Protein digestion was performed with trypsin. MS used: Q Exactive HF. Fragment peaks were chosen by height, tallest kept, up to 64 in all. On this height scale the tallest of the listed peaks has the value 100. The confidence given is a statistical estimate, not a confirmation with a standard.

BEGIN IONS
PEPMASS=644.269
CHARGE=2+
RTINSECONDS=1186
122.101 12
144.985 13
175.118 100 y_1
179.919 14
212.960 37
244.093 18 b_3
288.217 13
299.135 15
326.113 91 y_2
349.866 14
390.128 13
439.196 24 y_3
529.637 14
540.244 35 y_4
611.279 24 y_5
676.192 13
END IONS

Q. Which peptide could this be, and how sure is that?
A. GEGM(ox)SQAATIC(triox)R (90%)